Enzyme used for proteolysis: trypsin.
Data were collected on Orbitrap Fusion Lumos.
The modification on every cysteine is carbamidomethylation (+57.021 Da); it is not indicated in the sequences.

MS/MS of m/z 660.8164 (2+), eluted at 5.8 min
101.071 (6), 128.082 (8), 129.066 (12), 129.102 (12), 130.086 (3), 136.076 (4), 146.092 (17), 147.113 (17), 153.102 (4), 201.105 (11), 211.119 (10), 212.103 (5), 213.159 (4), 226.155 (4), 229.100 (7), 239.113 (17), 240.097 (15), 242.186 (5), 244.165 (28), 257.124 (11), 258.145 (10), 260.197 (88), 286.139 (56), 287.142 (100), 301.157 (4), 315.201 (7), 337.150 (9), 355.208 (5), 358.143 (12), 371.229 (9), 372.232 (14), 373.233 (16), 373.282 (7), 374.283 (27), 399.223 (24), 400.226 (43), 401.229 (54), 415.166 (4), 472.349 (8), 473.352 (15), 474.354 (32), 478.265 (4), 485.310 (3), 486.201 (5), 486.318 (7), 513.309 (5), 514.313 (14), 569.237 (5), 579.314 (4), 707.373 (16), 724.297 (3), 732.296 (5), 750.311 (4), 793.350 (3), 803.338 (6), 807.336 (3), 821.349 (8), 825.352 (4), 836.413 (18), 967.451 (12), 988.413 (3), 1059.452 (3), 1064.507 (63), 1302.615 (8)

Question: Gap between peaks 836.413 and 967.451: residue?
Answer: For a gap of 131.038, the match is methionine (M), with residue mass 131.040.

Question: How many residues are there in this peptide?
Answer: It has 12 residues.

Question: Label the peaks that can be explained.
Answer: [(101.071, "a1+"), (129.102, "y1-H2O+"), (130.086, "y1-NH3+"), (136.076, "imm Y"), (147.113, "y1+"), (226.155, "y2-H2O+"), (239.113, "b2-H2O+"), (240.097, "b2-NH3+"), (244.165, "y2+"), (257.124, "b2+"), (315.201, "y3+"), (337.150, "b3-NH3+"), (358.143, "internal PME"), (415.166, "internal PMEG"), (478.265, "y4+"), (486.201, "internal QPME"), (579.314, "y5+"), (707.373, "y7+"), (825.352, "b8-H2O+"), (836.413, "y8+"), (967.451, "y9+"), (988.413, "b9-H2O+"), (1059.452, "b10-H2O+"), (1064.507, "y10+")]

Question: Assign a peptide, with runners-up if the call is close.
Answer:
- QQPMEGATYAPK | confident

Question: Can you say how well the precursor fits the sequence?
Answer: Referenced to the computed m/z of 660.8163, the error is +0.2 ppm.

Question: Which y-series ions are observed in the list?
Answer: y1, y2, y3, y4, y5, y7, y8, y9 and y10.